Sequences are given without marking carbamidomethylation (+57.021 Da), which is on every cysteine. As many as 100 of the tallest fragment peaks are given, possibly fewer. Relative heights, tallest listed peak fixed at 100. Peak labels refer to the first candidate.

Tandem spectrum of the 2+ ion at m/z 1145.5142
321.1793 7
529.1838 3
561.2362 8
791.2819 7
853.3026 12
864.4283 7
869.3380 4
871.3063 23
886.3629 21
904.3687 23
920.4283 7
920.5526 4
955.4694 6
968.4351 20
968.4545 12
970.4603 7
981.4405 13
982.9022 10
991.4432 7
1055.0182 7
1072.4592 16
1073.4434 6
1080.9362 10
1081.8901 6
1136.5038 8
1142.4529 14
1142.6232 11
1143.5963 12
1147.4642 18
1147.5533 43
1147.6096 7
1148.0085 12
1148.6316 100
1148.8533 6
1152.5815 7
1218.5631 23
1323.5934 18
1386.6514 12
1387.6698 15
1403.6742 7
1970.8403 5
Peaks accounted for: [(904.3687, "b(8)"), (1218.5631, "y(16)"), (886.3629, "b(8)-H2O"), (1072.4592, "b(10)"), (1386.6514, "y(18)"), (561.2362, "b(5)"), (1136.5038, "p-H2O²⁺"), (321.1793, "y(3)"), (791.2819, "b(7)"), (920.4283, "y(12)")]
Likeliest peptide: TTDGWDDLPAPSGGGGGGGGSAVSSK (confidence 0.60)

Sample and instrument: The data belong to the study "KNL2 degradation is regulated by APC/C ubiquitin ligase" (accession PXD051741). Sample species: Arabidopsis thaliana. Sample details: extract: IgG bead affinity purification, in-gel tryptic digest. The protease used was trypsin. Mass spectrometer: maXis.